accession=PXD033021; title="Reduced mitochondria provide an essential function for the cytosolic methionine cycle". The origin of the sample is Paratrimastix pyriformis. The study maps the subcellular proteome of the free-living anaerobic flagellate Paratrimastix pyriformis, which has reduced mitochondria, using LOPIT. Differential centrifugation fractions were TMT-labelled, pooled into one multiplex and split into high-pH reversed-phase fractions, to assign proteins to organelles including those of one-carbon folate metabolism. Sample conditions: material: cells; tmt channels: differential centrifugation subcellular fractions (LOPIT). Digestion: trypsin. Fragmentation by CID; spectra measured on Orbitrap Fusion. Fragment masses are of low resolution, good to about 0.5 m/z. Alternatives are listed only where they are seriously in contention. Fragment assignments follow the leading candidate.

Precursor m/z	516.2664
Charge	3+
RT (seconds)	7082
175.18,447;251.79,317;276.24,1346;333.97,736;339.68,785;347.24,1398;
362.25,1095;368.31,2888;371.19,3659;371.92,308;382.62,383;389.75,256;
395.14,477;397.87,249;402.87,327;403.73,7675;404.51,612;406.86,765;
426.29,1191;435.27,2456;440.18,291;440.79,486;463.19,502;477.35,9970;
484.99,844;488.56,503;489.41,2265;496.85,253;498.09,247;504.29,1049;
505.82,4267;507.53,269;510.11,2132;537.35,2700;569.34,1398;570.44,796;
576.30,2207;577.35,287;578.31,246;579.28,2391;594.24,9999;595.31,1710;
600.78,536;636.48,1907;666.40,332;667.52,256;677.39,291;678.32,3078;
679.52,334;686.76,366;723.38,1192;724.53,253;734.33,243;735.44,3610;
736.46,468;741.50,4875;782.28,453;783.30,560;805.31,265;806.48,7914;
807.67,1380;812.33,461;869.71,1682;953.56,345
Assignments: 175.18 = y1; 276.24 = y2; 347.24 = y3; 362.25 = y6-18^2+; 368.31 = b5^2+; 371.19 = y6^2+; 403.73 = b6^2+; 406.86 = y7^2+; 426.29 = y8-18^2+; 435.27 = y8^2+; 477.35 = b7^2+; 484.99 = y9^2+; 496.85 = b8-18^2+; 505.82 = b8^2+; 537.35 = y4; 576.30 = y5-18; 579.28 = b3; 594.24 = y5; 595.31 = y5 isotope; 636.48 = b10^2+; 678.32 = b4; 723.38 = y6-18; 724.53 = y6-18 isotope; 735.44 = b5; 736.46 = b5 isotope; 741.50 = y6; 806.48 = b6; 807.67 = b6 isotope; 953.56 = b7
Call: [TMT6plex]-DSFVGAFGW[Trp->Kynurenin]ATR
P(correct): 90%
Modified residues: a TMT 6/10/11-plex tag on the N-terminus and oxidation to kynurenine on W9
Formula: C68[13C]4H104N17[15N]O20
Calculated mass: 1545.7779 Da
Intensity explained: 80%
Bonds covered: 9 of 11